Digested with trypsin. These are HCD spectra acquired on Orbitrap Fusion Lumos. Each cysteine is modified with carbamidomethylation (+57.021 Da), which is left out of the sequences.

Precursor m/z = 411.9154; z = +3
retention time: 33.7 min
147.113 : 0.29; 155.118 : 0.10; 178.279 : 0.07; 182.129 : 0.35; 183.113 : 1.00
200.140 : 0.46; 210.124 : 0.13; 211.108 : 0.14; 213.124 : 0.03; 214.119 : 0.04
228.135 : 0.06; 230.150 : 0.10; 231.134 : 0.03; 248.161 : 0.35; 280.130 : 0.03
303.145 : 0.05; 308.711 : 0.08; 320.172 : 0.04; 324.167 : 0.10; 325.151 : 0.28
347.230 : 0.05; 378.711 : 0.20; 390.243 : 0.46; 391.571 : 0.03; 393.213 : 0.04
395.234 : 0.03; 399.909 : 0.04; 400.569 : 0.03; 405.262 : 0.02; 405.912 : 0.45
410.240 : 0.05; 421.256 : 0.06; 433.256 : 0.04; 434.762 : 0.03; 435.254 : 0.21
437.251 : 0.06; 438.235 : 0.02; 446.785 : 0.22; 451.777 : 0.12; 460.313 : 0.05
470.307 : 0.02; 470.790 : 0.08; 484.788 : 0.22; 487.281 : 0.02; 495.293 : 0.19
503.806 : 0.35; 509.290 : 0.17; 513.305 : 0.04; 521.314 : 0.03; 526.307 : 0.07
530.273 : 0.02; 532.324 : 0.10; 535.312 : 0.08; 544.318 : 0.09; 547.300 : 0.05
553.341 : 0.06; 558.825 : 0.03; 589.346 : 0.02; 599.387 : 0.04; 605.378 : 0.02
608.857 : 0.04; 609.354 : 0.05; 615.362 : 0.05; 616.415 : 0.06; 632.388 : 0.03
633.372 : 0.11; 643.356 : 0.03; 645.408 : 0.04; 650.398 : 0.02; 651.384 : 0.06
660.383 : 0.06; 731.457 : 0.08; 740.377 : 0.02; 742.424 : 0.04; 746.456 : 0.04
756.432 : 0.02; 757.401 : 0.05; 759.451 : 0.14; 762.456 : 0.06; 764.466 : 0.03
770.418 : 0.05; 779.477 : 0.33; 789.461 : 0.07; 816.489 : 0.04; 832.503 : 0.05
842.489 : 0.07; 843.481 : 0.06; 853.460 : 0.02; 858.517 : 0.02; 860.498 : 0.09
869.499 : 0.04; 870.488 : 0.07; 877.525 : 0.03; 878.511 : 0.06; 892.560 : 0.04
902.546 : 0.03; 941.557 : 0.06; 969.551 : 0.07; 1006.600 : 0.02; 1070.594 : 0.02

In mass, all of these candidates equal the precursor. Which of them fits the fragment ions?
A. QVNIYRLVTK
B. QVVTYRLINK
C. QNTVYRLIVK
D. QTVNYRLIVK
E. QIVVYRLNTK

(A)
Matches among the b and y ions: 15 for A, 7 for B, 4 for C, 4 for D and 5 for E.

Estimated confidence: 99%
Fragment annotation:
y1	147.113
a2	200.140
b2-H2O	210.124
b2-NH3	211.108
int VN	214.119
b2	228.135
y2-H2O	230.150
y2-NH3	231.134
y2	248.161
y5^2+	308.711
int YR	320.172
b3-H2O	324.167
b3-NH3	325.151
y3	347.230
b6-H2O^2+	378.711
y6^2+	390.243
p-H2O^3+	405.912
int IYR	433.256
b7-H2O^2+	435.254
b4-H2O	437.251
b4-NH3	438.235
y7^2+	446.785
y4	460.313
int RLVT	470.307
b8-H2O^2+	484.788
y8-NH3^2+	495.293
y8^2+	503.806
int YRLV	532.324
b9-H2O^2+	535.312
b9^2+	544.318
int NIYR	547.300
y9^2+	553.341
y5-NH3	599.387
y5	616.415
b6-NH3	757.401
y6-NH3	762.456
y6	779.477
b7-H2O	869.499
b7-NH3	870.488
y7	892.560
b8-NH3	969.551
y8	1006.600
b9-NH3	1070.594